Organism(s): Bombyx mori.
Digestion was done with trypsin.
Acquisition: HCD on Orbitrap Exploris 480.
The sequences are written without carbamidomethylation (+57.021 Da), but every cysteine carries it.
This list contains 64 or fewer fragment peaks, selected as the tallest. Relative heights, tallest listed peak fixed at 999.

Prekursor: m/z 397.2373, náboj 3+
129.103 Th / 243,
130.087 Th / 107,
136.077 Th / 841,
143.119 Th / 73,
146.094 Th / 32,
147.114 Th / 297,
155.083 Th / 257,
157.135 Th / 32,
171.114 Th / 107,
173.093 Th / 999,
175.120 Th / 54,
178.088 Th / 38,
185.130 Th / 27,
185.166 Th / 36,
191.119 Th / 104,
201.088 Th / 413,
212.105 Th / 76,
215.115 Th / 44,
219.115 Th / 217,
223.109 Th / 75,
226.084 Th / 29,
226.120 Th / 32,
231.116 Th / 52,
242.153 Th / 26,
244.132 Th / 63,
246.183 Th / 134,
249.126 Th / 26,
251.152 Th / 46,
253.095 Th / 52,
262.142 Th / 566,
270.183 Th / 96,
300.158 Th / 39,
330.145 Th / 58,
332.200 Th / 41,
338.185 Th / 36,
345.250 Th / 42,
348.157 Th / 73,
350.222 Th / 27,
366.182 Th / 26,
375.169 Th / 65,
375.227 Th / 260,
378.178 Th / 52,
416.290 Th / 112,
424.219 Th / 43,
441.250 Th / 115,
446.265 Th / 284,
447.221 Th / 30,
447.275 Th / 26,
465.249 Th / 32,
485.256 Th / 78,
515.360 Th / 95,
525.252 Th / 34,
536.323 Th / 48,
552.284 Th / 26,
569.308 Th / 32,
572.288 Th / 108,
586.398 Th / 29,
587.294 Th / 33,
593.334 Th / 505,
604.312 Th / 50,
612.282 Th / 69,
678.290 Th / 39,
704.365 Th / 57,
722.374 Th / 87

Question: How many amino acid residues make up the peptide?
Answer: It has 11 residues.

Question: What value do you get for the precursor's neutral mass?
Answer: 1188.690 Da, found by subtracting 1.00728 from the m/z and multiplying the difference by 3.

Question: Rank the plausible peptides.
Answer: KTPNYAVAVVK (prob. 99%)

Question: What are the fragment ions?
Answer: imm(Y) = 136.08, y1 = 147.11, y1-H2O = 129.10, y2 = 246.18, b4 = 441.25, y4 = 416.29, y1-NH3 = 130.09, int VAV = 270.18, y5 = 515.36, int PNY = 375.17, b5 = 604.31, b4-NH3 = 424.22, y3 = 345.25, b5-NH3 = 587.29, y6 = 586.40, int AVA = 242.15

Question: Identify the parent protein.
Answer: Transferrin (692564, O97158), residues 451 to 461.

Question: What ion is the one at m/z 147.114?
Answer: m/z 147.114 is assigned as y1, that is, the last residue (K), charge 1+.

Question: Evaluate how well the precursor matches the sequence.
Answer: The mass error is +2.9 ppm, as the calculated m/z is 397.2362.